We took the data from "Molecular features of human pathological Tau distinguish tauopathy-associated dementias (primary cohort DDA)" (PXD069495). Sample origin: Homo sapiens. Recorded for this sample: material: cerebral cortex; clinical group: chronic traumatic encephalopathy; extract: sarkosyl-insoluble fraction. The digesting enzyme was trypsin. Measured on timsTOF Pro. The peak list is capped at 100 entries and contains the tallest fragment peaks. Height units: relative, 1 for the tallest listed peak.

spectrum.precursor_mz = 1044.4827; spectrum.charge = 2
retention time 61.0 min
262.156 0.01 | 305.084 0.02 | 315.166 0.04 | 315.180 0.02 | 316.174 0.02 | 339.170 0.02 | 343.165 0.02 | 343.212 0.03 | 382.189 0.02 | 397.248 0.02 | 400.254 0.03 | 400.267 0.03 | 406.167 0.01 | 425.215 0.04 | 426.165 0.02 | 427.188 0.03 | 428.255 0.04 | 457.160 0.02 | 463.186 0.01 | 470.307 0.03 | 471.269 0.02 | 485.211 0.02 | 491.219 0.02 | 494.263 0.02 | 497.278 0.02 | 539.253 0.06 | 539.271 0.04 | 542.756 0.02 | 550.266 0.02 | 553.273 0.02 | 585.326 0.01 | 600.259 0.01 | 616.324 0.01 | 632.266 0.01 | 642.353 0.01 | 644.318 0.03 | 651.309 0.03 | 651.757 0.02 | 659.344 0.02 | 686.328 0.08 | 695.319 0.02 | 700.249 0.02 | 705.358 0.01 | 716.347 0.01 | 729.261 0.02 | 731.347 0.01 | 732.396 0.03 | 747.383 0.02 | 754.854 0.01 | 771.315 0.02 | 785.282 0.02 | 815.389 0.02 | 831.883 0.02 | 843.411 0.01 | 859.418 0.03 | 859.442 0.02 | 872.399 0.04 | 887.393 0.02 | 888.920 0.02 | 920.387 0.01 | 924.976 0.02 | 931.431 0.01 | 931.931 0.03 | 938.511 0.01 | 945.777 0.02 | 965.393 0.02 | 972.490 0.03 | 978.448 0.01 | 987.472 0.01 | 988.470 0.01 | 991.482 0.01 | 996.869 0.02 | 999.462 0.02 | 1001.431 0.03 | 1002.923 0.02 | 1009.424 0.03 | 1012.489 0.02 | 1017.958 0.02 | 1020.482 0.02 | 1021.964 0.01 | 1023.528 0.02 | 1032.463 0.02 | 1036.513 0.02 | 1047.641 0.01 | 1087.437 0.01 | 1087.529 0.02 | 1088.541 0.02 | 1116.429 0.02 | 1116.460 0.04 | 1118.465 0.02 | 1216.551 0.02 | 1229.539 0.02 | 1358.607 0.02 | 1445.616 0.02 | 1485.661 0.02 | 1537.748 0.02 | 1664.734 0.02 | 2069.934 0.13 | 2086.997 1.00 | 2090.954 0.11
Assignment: LSNISESQLDEADFNYSR
ID confidence: confident, 99%
Modified residues: none | Chemical formula: C88H134N24O35 | Calculated mass: 2086.9443 Da | Share of listed intensity explained: 19% | Backbone bonds with an ion: 12 of 17 | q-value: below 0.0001 | Protein: Netrin receptor UNC5D (UNC5D, Q6UXZ4) | Location: 932-949 | Observed mass: 2086.951 Da | Order taken from the database: L1-N3, S5-E6, A12-D13, S17-R18
What each peak is:
y2: 262.156
b3: 315.166
a4: 400.254
y3: 425.215
b4: 428.255
b5-H2O: 497.278
y4: 539.253
b6: 644.318
y5: 686.328
b7: 731.347
b8: 859.418
y7: 872.399
y15++: 887.393
b9: 972.490
y8: 1001.431
b10: 1087.529
b10 isotope: 1088.541
y9: 1116.460
b11: 1216.551
y10: 1229.539